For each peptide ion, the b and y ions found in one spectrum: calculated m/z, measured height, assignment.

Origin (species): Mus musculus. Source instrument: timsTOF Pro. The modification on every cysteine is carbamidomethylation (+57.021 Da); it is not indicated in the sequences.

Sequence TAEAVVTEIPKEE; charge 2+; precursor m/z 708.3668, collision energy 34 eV
302.135; 43 = b3
373.172; 47 = b4
405.198; 63 = y3
472.240; 89 = b5
502.251; 100 = y4
571.309; 54 = b6
615.335; 21 = y5
672.356; 40 = b7
744.377; 74 = y6
801.399; 69 = b8
845.425; 76 = y7
914.483; 53 = b9
944.494; 66 = y8
1043.562; 47 = y9

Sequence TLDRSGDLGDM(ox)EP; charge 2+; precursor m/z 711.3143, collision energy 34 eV
392.149; 40 = y3
486.267; 46 = b4
564.197; 61 = y5
573.299; 45 = b5
630.321; 61 = b6
677.281; 33 = y6
745.348; 100 = b7
858.432; 50 = b8
915.453; 86 = b9
936.362; 36 = y9
1030.480; 58 = b10
1092.463; 49 = y10

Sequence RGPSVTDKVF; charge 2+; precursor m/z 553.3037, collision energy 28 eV
393.250; 38 = y3
398.215; 32 = b4
497.283; 12 = b5
598.331; 64 = b6
708.393; 6 = y6
713.358; 100 = b7
841.453; 63 = b8
949.499; 23 = y9

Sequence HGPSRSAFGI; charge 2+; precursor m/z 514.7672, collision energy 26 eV
336.192; 24 = y3
379.172; 26 = b4
407.229; 31 = y4
535.274; 21 = b5
622.306; 9 = b6
693.343; 23 = b7
737.394; 26 = y7
834.447; 100 = y8
840.411; 20 = b8
891.468; 95 = y9
897.433; 20 = b9

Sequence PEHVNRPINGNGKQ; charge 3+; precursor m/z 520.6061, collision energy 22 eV
364.162; 60 = b3
367.191; 67 = b6++
463.230; 48 = b4
472.259; 88 = b8++
549.294; 73 = y10++
598.828; 56 = y11++
614.813; 45 = b11++
643.323; 66 = b12++
667.358; 100 = y12++
707.371; 51 = b13++
731.879; 52 = y13++
733.374; 58 = b6

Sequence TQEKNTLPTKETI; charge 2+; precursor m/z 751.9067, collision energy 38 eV
359.156; 58 = b3
362.192; 49 = y3
487.251; 52 = b4
490.287; 100 = y4
591.335; 76 = y5
601.294; 60 = b5
688.388; 84 = y6
702.342; 27 = b6
801.472; 48 = y7
815.426; 89 = b7
902.519; 9 = y8
912.479; 39 = b8
1013.526; 54 = b9
1016.562; 35 = y9

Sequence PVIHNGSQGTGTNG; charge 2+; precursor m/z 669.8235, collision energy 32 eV
348.151; 75 = y4
447.271; 13 = b4
506.221; 13 = y6
561.314; 100 = b5
618.336; 50 = b6
705.368; 31 = b7
833.426; 78 = b8
890.448; 91 = b9
991.496; 72 = b10
1029.434; 75 = y11
1048.517; 91 = b11